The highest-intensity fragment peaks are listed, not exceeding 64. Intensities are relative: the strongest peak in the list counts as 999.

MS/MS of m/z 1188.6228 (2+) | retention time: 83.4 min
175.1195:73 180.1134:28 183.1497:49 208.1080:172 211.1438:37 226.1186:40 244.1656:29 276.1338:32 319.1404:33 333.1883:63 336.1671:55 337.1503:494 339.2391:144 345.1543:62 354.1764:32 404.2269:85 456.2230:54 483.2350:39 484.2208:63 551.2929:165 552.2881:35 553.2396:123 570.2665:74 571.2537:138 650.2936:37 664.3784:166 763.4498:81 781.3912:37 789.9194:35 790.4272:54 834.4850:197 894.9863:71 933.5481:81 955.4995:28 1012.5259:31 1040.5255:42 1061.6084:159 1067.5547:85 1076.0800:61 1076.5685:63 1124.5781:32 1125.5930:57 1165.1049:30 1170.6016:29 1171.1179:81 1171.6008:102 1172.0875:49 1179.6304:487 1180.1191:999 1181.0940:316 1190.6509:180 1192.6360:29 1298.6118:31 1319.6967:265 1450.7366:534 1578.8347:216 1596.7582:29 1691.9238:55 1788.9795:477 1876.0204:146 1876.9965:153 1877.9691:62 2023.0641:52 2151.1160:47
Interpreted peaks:
175.12 → y1 +R
333.19 → y3 +GT
404.23 → y4 +A
551.29 → y5 +F
664.38 → y6 +I
763.45 → y7 +V
834.49 → y8 +A
933.55 → y9 +V
1061.61 → y10 +Q
1190.65 → y11 +E
1319.70 → y12 +E
1450.74 → y13 +M
1578.83 → y14 +K
789.92 → y14++
1691.92 → y15 +L
1788.98 → y16 +P
894.99 → y16++
1876.02 → y17 +S
2023.06 → y18 +F
2151.12 → y19 +Q
1076.08 → y19++
1124.58 → y20++ +P
226.12 → b2 +QP
354.18 → b3 +Q
1067.55 → y19-NH3++
208.11 → b2-H2O
336.17 → b3-H2O
337.15 → b3-NH3
483.24 → b4-H2O
484.22 → b4-NH3
570.27 → b5-H2O
571.25 → b5-NH3
781.39 → b7-NH3
1040.53 → b9-NH3
1298.61 → b11-NH3
1596.76 → b14-NH3
1179.63 → precursor-H2O++
1180.12 → precursor-NH3++
183.15 → internal PL-CO
211.14 → internal PL
276.13 → internal QF
339.24 → internal PLK
790.43 → y14++ isotope
Sequence: QPQFSPLKMEEQVAVIFAGTR (0.99)
PTMs: none
Calculated monoisotopic mass: 2375.2308 Da
Backbone bonds with an ion: 19 of 20
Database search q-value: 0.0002
Precursor neutral mass: 2375.231 Da

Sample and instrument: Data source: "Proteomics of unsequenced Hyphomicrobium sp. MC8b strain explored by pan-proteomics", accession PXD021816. In terms of species, the sample is from Hyphomicrobium sp. MC8b. The sample: strain: MC8b; material: cells; medium: mineral minimal medium; time: exponential phase; genome: PRJEB40967. Protein digestion was performed with trypsin. The spectra were recorded on Q Exactive HF.